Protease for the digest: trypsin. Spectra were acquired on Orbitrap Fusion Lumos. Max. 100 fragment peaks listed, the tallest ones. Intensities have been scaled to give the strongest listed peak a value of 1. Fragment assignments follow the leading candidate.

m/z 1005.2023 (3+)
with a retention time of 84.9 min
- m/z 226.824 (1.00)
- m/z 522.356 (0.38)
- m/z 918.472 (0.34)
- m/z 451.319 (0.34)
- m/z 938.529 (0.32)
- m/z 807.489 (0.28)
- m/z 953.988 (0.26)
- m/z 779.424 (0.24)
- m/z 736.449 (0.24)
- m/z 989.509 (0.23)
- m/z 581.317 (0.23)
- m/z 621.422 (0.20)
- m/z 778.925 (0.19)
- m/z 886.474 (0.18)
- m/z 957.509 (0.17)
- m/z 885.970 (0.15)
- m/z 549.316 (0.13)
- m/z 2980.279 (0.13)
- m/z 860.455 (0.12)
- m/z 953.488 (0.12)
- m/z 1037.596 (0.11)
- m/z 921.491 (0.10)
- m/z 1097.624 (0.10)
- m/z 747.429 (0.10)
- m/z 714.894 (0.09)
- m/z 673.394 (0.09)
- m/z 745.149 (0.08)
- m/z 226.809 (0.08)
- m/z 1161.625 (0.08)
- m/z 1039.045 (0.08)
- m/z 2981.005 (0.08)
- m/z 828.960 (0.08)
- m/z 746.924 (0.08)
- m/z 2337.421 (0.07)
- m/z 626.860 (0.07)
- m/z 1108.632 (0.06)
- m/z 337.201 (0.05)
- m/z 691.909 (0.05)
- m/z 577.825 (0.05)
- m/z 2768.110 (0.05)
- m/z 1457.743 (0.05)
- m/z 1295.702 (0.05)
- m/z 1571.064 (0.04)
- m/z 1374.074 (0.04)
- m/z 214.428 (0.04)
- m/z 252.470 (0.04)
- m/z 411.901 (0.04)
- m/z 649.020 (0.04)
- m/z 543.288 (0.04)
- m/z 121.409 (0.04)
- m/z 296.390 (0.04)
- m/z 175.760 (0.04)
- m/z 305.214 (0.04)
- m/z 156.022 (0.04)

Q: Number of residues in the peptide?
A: 22 amino acid residues.

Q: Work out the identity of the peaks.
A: 451.319: y1 +K(tmtpro), 522.356: y2 +A, 621.422: y3 +V, 736.449: y4 +D, 807.489: y5 +A, 938.529: y6 +M, 1037.596: y7 +V, 1108.632: y8 +A, 673.394: b3 +(tmtpro)-RPD, 337.201: b3++, 1161.625: b7, 581.317: b7++, 714.894: b10++ +GPL, 778.925: b11++ +Q, 860.455: b12++ +Y, 953.488: b14++ +DA, 918.472: y15-NH3++, 1097.624: b7-CH4SO, 305.214: whole tag, 779.424: b11++ 13C, 953.988: b14++ 13C

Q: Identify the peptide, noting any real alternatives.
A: (tmtpro)-RPDLM(ox)IDGPLQYDAAVMADVAK(tmtpro), very strong, 99%